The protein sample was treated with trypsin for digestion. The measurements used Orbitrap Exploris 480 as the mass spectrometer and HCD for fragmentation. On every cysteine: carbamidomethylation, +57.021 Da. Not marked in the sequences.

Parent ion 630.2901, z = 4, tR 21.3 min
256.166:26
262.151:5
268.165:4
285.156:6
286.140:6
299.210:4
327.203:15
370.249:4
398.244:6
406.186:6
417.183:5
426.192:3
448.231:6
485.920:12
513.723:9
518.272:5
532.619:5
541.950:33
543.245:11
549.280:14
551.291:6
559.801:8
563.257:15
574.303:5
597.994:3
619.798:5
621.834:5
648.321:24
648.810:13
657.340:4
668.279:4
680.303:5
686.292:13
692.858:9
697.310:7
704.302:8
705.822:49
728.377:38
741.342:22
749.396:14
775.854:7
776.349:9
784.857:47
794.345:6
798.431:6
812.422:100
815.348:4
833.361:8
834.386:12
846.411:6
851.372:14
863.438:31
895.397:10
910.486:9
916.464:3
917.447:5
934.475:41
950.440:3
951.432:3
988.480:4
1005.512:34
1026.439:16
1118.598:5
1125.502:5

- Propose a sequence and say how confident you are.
  LAGGCSASFVSAN[+0.9840]GLVMTNHHCAR
P(correct): 0.95

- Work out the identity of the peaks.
  286.140 -> N[+0.9840]GL internal, 406.186 -> y3, 513.723 -> y8^2, 543.245 -> y4, 563.257 -> y9^2, 619.798 -> y10^2, 680.303 -> y5, 686.292 -> b8-18, 697.310 -> y12-17^2, 704.302 -> b8, 705.822 -> y12^2, 741.342 -> y13^2, 775.854 -> y14-18^2, 776.349 -> y14-17^2, 784.857 -> y14^2, 794.345 -> y6, 833.361 -> b9-18, 834.386 -> y15^2, 851.372 -> b9, 895.397 -> y7, 950.440 -> b10, 951.432 -> y17^2, 1026.439 -> y8, 1125.502 -> y9

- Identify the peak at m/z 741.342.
  That's y13^2 at m/z 741.342, in other words the last 13 residues (ANGLVMTNHHCAR), charge 2+.

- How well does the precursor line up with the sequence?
  The theoretical value, m/z 630.2901, yields a relative error of +0.1 ppm.